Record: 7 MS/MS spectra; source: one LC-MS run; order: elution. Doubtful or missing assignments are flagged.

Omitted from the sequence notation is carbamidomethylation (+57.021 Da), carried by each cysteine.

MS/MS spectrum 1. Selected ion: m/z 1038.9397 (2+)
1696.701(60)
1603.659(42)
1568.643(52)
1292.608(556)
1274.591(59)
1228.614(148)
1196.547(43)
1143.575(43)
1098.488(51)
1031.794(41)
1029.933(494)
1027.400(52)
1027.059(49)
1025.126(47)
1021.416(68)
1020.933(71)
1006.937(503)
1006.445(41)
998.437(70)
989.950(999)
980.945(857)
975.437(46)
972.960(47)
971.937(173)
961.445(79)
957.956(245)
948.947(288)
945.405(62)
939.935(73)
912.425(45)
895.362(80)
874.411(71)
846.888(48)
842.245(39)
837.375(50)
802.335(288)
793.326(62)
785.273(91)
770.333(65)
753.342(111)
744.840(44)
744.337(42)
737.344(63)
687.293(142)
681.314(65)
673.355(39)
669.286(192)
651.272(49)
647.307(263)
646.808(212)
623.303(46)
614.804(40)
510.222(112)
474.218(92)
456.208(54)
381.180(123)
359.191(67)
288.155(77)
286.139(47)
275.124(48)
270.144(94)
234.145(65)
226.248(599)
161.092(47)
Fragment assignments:
y2: 234.145
y3: 381.180
y4: 510.222
y5: 623.303
y6: 737.344
y7: 874.411
y8: 961.445
y9: 1098.488
y11: 1292.608
y11^2+: 646.808
y14: 1603.659
y14^2+: 802.335
y16^2+: 895.362
b3: 288.155
b4: 359.191
b5: 474.218
b8: 785.273
b16: 1696.701
y6-CH4SO: 673.355
y11-CH4SO: 1228.614
y11-H2O: 1274.591
y11-CH4SO^2+: 614.804
y12-H3PO4^2+: 681.314
y14-H3PO4^2+: 753.342
y14-CH4SO^2+: 770.333
y14-H2O^2+: 793.326
b3-H2O: 270.144
b5-H2O: 456.208
b8-H3PO4: 687.293
a2: 161.092
parent-H3PO4^2+: 989.950
parent-CH4SO^2+: 1006.937
parent-H2O^2+: 1029.933
internal-VAD: 286.139
y11^2+ isotope: 647.307
Candidate: TSVADGSS(+79.97)PPHSHNIEM(+15.99)SK [95%]
Precursor mass error: +1.4 ppm; Protein: Syntaxin-122 (SYP122, Q9SVC2); Measured neutral mass: 2075.865 Da

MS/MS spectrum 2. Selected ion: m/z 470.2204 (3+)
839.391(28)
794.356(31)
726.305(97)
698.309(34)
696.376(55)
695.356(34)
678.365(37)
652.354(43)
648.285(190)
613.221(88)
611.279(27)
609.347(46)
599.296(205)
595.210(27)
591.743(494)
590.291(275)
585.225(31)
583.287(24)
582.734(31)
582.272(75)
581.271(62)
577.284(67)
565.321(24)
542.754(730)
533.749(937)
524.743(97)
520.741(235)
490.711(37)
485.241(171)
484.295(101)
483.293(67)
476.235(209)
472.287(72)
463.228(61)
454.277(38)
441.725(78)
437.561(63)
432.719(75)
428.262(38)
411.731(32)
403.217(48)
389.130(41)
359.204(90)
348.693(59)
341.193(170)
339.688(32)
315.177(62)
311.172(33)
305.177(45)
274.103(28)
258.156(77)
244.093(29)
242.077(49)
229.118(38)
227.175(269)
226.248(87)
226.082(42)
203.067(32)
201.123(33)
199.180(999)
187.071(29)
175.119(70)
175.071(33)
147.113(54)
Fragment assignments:
y1: 175.119
y6: 794.356
y8^2+: 490.711
y10^2+: 591.743
y11^2+: 648.285
b2: 227.175
b8: 839.391
y2-H3PO4: 258.156
y3-H3PO4: 359.204
y4-H3PO4: 472.287
y5-H3PO4: 609.347
y5-H3PO4^2+: 305.177
y6-H3PO4: 696.376
y6-H3PO4^2+: 348.693
y8-H3PO4^2+: 441.725
y9-H3PO4^2+: 485.241
y10-H3PO4^2+: 542.754
y10-H2O^2+: 582.734
y11-H3PO4^2+: 599.296
a2: 199.180
parent-H3PO4^3+: 437.561
internal-DS-CO: 175.071
internal-GE: 187.071
internal-LD-CO: 201.123
internal-DS: 203.067
internal-LD: 229.118
internal-SGE: 274.103
internal-DSGE: 389.130
Candidate: LLDSGESHITT(+79.97)R [80%]; alternatively LLDSGESHIT(+79.97)TR [20%]
Measured neutral mass: 1407.639 Da

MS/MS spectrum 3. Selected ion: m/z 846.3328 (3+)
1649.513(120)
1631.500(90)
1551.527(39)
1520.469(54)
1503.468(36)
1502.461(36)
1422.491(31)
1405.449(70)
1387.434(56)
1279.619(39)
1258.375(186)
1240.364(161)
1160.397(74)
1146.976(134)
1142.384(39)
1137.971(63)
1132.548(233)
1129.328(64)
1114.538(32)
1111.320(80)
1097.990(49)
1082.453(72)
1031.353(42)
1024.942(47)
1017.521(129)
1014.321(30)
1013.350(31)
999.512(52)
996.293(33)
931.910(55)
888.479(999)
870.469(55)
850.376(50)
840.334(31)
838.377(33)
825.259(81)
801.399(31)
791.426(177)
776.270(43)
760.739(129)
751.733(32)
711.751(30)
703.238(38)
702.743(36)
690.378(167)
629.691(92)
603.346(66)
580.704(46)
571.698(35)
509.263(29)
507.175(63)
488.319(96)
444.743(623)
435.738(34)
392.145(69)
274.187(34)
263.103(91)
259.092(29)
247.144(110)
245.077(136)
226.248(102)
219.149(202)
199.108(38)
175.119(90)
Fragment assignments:
y1: 175.119
y2: 274.187
y4: 488.319
y5: 603.346
y6: 690.378
y7: 791.426
y8: 888.479
y8^2+: 444.743
y9: 1017.521
y9^2+: 509.263
y10: 1132.548
y11: 1279.619
b2: 259.092
b9: 1129.328
b10: 1258.375
b10^2+: 629.691
b11: 1405.449
b12: 1520.469
b12^2+: 760.739
b13: 1649.513
b13^2+: 825.259
y8-H2O: 870.469
y8-H2O^2+: 435.738
y9-H2O: 999.512
y10-H2O: 1114.538
b8-H2O: 996.293
b9-H3PO4: 1031.353
b9-H2O: 1111.320
b10-H3PO4: 1160.397
b10-H2O: 1240.364
b10-H3PO4^2+: 580.704
b11-H2O: 1387.434
b12-H3PO4: 1422.491
b12-H2O: 1502.461
b12-H3PO4^2+: 711.751
b12-H2O^2+: 751.733
b13-H3PO4: 1551.527
b13-H2O: 1631.500
b13-H3PO4^2+: 776.270
parent-H2O^3+: 840.334
internal-PT: 199.108
internal-DE: 245.077
internal-FD: 263.103
internal-DEF: 392.145
internal-DDEF: 507.175
b12-H2O isotope: 1503.468
Candidate: EESRDS(+79.97)DDDEFDEPTSDTLVR [50%]; alternatively EES(+79.97)RDSDDDEFDEPTSDTLVR [45%]
Measured neutral mass: 2535.977 Da

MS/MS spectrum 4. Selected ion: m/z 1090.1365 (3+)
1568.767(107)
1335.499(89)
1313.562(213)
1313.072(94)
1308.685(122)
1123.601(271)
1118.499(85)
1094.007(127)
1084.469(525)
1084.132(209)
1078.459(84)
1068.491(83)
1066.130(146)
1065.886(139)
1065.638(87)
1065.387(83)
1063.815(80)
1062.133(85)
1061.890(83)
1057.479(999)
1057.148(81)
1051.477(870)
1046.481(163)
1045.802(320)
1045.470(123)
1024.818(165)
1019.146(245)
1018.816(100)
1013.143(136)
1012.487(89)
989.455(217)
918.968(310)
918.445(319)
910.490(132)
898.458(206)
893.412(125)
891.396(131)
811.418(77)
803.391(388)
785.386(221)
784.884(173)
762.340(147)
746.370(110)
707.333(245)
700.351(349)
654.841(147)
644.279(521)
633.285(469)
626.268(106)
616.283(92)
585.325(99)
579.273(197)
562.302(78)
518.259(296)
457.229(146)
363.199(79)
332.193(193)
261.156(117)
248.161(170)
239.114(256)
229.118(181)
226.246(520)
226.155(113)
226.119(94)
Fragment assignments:
y2: 248.161
y6: 700.351
y8: 898.458
y10: 1123.601
y10^2+: 562.302
y12: 1308.685
y12^2+: 654.841
y14: 1568.767
y14^2+: 784.884
y19^2+: 1045.470
y20^2+: 1094.007
y24^2+: 1313.072
b2: 239.114
b6: 644.279
b6-H2O: 626.268
b13-H3PO4: 1335.499
a6: 616.283
parent-H3PO4^3+: 1057.479
parent-H2O^3+: 1084.132
parent-NH3^3+: 1084.469
y14^2+ isotope: 785.386
Candidate: HTSNGFPSSS(+79.97)PSS(+79.97)PAVMEGQPKPTPPEETK [40%]; alternatively HTSNGFPS(+79.97)SSPSS(+79.97)PAVMEGQPKPTPPEETK [15%]; alternatively HTSNGFPSSS(+79.97)PS(+79.97)SPAVMEGQPKPTPPEETK [10%]; alternatively HTSNGFPSS(+79.97)SPSS(+79.97)PAVMEGQPKPTPPEETK [10%]
Measured neutral mass: 3267.388 Da

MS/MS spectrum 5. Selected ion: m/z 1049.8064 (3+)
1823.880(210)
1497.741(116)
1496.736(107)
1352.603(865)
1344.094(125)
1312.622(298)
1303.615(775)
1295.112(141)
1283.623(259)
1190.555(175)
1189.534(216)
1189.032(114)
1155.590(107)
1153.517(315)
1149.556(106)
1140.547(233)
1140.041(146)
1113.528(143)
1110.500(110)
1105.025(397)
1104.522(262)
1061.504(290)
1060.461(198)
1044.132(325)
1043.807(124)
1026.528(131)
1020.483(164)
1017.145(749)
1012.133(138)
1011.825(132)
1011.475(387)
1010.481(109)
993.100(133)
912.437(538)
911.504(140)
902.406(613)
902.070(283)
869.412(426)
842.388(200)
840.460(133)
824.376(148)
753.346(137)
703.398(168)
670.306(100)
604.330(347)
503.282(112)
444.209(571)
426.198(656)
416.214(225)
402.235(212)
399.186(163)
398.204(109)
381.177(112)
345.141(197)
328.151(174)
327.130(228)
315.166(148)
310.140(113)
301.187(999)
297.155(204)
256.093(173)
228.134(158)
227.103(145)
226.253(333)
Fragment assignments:
y3: 301.187
y4: 402.235
y5: 503.282
y6: 604.330
y7: 703.398
y8: 840.460
y10: 1026.528
y12: 1283.623
y14: 1496.736
y17: 1823.880
y17^2+: 912.437
y19^2+: 1060.461
y21^2+: 1153.517
y22^2+: 1189.032
y25^2+: 1352.603
y28^3+: 993.100
b3: 228.134
b4: 315.166
b5: 444.209
b7: 670.306
b9: 842.388
y19-H3PO4^2+: 1011.475
y21-H3PO4^2+: 1104.522
y22-H3PO4^2+: 1140.041
y25-H3PO4^2+: 1303.615
y25-NH3^2+: 1344.094
b4-H2O: 297.155
b5-H2O: 426.198
b8-H2O: 753.346
b9-H2O: 824.376
b11-H2O: 1010.481
a5: 416.214
parent-H3PO4^3+: 1017.145
parent-H2O^3+: 1043.807
parent-NH3^3+: 1044.132
internal-EP: 227.103
internal-PET-H2O: 310.140
internal-TEN-H2O: 327.130
internal-PET: 328.151
internal-TEN: 345.141
internal-PETA: 399.186
y21-H3PO4^2+ isotope: 1105.025
y22-H3PO4^2+ isotope: 1140.547
y22^2+ isotope: 1189.534
y14 isotope: 1497.741
Candidate: VAGSEPETASVS(+79.97)EPTENVEQDAHVTTTPGK [95%]
Precursor mass error: +1.4 ppm; Protein: Membrane steroid-binding protein 1 (MSBP1, Q9XFM6); Measured neutral mass: 3146.397 Da

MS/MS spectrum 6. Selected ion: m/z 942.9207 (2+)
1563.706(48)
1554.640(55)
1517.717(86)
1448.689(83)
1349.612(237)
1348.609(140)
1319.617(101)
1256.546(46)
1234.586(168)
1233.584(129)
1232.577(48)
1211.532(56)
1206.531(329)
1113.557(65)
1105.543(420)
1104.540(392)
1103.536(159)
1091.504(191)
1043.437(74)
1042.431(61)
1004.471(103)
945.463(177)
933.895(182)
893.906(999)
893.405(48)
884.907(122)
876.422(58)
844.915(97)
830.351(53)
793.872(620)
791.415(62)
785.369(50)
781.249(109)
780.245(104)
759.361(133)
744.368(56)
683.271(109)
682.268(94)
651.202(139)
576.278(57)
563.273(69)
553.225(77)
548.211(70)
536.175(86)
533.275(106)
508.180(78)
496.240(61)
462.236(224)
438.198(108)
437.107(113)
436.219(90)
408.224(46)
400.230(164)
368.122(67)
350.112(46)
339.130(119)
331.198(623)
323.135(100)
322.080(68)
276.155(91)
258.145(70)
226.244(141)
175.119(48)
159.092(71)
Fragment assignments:
y3: 331.198
y4: 462.236
y5: 533.275
y10: 1004.471
y11: 1091.504
y12: 1206.531
y13: 1319.617
y15: 1517.717
y15^2+: 759.361
b3: 368.122
b15: 1554.640
y16-H3PO4^2+: 793.872
b3-H2O: 350.112
b5-H2O: 548.211
Candidate: ISS(+79.97)PTLDSGADEVAMPSK [95%]
Precursor mass error: +2.4 ppm; Measured neutral mass: 1883.827 Da

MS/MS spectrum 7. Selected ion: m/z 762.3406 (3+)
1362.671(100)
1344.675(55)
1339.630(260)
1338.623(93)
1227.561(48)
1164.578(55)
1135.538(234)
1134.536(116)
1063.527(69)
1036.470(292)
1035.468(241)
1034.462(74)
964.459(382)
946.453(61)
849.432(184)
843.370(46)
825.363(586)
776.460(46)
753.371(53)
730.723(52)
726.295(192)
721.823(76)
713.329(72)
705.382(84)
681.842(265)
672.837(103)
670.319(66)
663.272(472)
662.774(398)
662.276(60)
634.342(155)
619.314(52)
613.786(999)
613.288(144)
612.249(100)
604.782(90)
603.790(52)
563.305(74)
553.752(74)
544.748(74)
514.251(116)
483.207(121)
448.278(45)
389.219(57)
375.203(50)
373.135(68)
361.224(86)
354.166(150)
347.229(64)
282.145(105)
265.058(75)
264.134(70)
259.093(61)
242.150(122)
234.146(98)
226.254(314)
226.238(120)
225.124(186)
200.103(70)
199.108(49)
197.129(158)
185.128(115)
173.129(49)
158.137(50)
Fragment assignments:
y3: 347.229
y4: 448.278
y5: 563.305
y6: 634.342
y7: 705.382
y9: 849.432
y10: 964.459
y11: 1063.527
y12: 1164.578
y14: 1362.671
y14^2+: 681.842
y10-H2O: 946.453
y14-H2O: 1344.675
y14-H2O^2+: 672.837
b2-H3PO4: 225.124
b3-H3PO4: 354.166
b4-H3PO4: 483.207
b5-H3PO4: 612.249
b6-H3PO4: 726.295
b7-H3PO4: 825.363
internal-GAA: 200.103
internal-EEN: 373.135
internal-PTTVD: 514.251
Candidate: (+42.01)-S(+79.97)IEEENVPTTVDSGAADTTVK [99%]
Precursor mass error: +0.2 ppm; Measured neutral mass: 2284.000 Da

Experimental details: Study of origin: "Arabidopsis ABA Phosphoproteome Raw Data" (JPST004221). Sample source (organism): Arabidopsis thaliana. Sample details: strain: Col-0; genotype: wild type; material: root; treatment: abscisic acid (ABA); dose: 50 µM; time: 0 min; extract: phosphopeptide enrichment (HAMMOC). Digestion enzyme: trypsin. Acquired on Q Exactive with HCD.